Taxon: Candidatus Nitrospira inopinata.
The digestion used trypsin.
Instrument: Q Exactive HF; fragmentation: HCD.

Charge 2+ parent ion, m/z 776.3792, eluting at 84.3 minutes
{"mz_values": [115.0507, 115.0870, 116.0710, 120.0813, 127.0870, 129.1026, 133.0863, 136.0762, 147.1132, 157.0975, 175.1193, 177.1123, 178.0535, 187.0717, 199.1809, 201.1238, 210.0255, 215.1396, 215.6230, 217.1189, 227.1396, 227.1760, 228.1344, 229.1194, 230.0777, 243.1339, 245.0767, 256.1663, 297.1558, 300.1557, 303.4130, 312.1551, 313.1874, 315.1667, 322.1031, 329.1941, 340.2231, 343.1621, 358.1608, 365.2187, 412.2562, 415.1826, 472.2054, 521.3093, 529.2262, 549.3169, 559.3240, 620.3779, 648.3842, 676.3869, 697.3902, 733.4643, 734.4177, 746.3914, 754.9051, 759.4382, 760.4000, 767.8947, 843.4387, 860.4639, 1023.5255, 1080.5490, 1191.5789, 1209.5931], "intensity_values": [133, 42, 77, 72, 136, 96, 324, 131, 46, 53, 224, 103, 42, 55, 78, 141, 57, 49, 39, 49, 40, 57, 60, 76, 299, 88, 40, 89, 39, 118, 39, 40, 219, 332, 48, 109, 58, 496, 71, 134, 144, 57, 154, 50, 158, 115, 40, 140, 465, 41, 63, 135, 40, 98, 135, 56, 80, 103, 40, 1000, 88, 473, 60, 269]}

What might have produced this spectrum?
(+43.01)-ADIEGYPDVGGLFR
Estimated confidence: highly likely
Other possibilities: none close

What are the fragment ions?
175.1193,y1
549.3169,y5
648.3842,y6
860.4639,y8
1023.5255,y9
1080.5490,y10
1209.5931,y11
115.0507,b1
230.0777,b2
343.1621,b3
472.2054,b4
529.2262,b5
746.3914,y7-NH3
843.4387,y8-NH3
1191.5789,y11-H2O
315.1667,a3
129.1026,internal VG-CO
157.0975,internal VG
187.0717,internal EG
201.1238,internal DI-CO
215.1396,internal IE-CO
228.1344,internal GGL
229.1194,internal DI
243.1339,internal IE
300.1557,internal IEG
312.1551,internal PDV
358.1608,internal DIE
415.1826,internal DIEG
120.0813,imm F
136.0762,imm Y